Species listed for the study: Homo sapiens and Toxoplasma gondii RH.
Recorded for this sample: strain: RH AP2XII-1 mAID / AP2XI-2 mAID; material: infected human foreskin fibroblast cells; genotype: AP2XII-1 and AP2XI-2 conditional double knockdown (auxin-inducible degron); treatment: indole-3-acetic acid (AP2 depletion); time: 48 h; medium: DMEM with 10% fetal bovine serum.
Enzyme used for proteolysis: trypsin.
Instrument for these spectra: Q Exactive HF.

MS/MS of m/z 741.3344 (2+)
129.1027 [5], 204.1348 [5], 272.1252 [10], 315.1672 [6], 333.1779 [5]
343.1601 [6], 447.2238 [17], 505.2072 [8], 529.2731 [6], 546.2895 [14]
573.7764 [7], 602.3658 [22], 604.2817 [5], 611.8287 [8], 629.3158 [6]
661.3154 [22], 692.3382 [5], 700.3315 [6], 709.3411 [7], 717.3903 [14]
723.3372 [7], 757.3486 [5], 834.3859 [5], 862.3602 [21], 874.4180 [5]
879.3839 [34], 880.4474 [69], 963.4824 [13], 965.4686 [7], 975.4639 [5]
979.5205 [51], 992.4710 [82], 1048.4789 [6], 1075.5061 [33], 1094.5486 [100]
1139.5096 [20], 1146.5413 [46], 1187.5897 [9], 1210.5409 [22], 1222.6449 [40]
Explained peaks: 204.1348 is y2, 333.1779 is y3, 447.2238 is y4, 546.2895 is y5, 661.3154 is y6, 879.3839 is y7, 992.4710 is y8, 1139.5096 is y9, 1210.5409 is y10, 272.1252 is b3, 343.1601 is b4, 129.1027 is y1-H2O, 315.1672 is y3-H2O, 862.3602 is y7-NH3, 1075.5061 is y9-CH4SO, 1146.5413 is y10-CH4SO, 757.3486 is b7-CH4SO
Top candidate: DGVAM[Oxidation]LW[Dioxidation]DVNEGK (prob. 90%)
Calculated mass: 1480.6504 Da
Precursor error: +2.6 ppm
Intensity explained: 46%
Bonds covered: 9 of 12
Source protein: Guanine nucleotide-binding protein (BN1205_037410, A0A0F7VB49)
Organism: Toxoplasma gondii
Precursor neutral mass: 1480.654 Da
Stretches of unproven order: D1-V3, G12-K13